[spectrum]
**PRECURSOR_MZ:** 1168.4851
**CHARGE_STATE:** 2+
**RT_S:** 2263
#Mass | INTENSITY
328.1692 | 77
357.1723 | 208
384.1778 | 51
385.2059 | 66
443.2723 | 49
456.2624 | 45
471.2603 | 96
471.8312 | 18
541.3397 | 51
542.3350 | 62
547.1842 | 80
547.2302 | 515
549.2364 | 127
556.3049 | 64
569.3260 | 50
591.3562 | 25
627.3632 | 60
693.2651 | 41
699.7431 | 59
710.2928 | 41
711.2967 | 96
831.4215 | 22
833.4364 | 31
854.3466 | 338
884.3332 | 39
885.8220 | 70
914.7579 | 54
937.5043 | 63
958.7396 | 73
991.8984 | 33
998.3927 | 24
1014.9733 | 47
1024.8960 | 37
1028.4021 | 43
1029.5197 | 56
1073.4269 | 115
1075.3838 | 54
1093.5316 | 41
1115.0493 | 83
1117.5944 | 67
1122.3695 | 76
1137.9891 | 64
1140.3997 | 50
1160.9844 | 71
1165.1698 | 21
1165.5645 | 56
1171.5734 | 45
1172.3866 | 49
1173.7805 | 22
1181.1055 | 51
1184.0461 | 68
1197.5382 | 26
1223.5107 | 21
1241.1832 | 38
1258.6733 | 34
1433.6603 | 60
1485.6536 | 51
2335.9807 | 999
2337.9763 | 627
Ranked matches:
  GIDALVGGM(ox)C(cam)ETDFSGYPDC(cam)R [90%]
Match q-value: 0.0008; Protein's organism: Caulobacter vibrioides; Residues the ladder does not order: G1-A4, L5-V6, G7-F14, S15-G16, P18-R21
Peak identities:
547.23	y4+
854.35	y7+
357.17	b4+
569.33	b6+
693.27	y5-NH3+
710.29	y5+
884.33	y15++

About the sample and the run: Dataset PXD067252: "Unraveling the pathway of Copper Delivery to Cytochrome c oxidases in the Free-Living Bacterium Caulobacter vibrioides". The sample originates from Caulobacter vibrioides NA1000. Experimental condition: strain: NA1000; material: whole cells. The proteins were cleaved with trypsin. Measurements were performed with timsTOF Pro as the instrument.